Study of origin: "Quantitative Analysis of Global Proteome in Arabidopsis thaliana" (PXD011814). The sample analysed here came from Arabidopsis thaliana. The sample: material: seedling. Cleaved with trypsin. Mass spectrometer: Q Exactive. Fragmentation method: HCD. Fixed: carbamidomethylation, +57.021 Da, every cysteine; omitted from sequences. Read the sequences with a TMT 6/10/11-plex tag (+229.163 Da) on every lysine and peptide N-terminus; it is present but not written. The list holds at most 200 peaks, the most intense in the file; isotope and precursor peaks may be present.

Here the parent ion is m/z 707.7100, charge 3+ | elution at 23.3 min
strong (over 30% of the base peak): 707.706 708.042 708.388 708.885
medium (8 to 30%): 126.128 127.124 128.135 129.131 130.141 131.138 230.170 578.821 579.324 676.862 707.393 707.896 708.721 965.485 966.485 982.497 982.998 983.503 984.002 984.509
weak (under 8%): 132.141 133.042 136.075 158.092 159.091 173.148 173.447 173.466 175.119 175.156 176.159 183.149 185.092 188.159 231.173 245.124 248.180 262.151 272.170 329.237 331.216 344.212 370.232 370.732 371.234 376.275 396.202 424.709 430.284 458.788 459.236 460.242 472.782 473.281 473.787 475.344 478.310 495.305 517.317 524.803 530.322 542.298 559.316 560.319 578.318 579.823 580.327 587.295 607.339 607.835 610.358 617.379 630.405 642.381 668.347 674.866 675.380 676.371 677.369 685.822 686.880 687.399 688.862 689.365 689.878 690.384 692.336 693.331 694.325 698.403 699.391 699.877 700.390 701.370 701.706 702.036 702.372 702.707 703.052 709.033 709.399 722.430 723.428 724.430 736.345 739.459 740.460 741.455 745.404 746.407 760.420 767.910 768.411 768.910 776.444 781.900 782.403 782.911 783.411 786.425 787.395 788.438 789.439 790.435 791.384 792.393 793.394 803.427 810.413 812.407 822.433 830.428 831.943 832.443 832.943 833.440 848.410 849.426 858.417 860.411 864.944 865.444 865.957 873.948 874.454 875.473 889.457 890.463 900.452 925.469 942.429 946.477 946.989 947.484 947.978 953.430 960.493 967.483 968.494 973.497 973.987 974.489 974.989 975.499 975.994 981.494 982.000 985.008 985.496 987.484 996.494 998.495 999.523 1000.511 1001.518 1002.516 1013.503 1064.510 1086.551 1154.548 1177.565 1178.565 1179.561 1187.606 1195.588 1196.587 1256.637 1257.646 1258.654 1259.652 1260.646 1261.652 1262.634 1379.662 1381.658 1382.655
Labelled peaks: 175.119 [y1 +R], 262.151 [y2 +S], 559.316 [y5 +PSI], 745.404 [y6 +W], 965.485 [y8 +GY], 1177.565 [y10 +PD], 767.910 [y11(2+) +K], 803.427 [y12(2+) +A], 831.943 [y13(2+) +G], 889.457 [y14(2+) +N[Deamidated]], 344.212 [b1 +N], 459.236 [b2 +N[Deamidated]], 587.295 [b4 +GA], 472.782 [b5(2+) +K], 578.821 [b7(2+) +PD], 607.339 [b8(2+) +G], 688.862 [b9(2+) +Y], 781.900 [b10(2+) +W], 830.428 [b11(2+) +P], 873.948 [b12(2+) +S], 973.987 [b14(2+) +IS], 158.092 [y1-NH3], 245.124 [y2-NH3], 542.298 [y5-NH3], 864.944 [b12-H2O(2+)], 701.706 [p-H2O(3+)], 702.036 [p-NH3(3+)], 707.706 [p(3+)], 136.075 [immonium Y], 159.091 [immonium W], 230.170 [cleaved tag], 126.128 [reporter ion], 127.124 [reporter ion], 128.135 [reporter ion], 129.131 [reporter ion], 130.141 [reporter ion], 131.138 [reporter ion], 132.141 [reporter ion+i], 231.173 [cleaved tag+i], 460.242 [b2+i], 473.281 [b5(2+)+i], 473.787 [b5(2+)+2i], 560.319 [y5+i], 579.324 [b7(2+)+i], 579.823 [b7(2+)+2i], 580.327 [b7(2+)+3i], 689.365 [b9(2+)+i], 702.372 [p-NH3(3+)+i], 702.707 [p-NH3(3+)+2i], 708.042 [p(3+)+i], 746.407 [y6+i], 768.411 [y11(2+)+i], 768.910 [y11(2+)+2i], 782.403 [b10(2+)+i], 782.911 [b10(2+)+2i], 783.411 [b10(2+)+3i], 832.443 [y13(2+)+i], 832.943 [y13(2+)+2i], 833.440 [y13(2+)+3i], 865.444 [b12-H2O(2+)+i], 874.454 [b12(2+)+i], 966.485 [y8+i], 967.483 [y8+2i], 968.494 [y8+3i], 974.489 [b14(2+)+i], 974.989 [b14(2+)+2i], 975.499 [b14(2+)+3i], 1178.565 [y10+i], 1179.561 [y10+2i]
Putative peptide: NN[Deamidated]GAKPDGYWPSISR
Probability correct: 99%
Calculated mass: 2120.1056 Da
Error: +1.2 ppm
Share of listed intensity explained: 45%
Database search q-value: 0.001
Residues the ladder does not order: P6-D7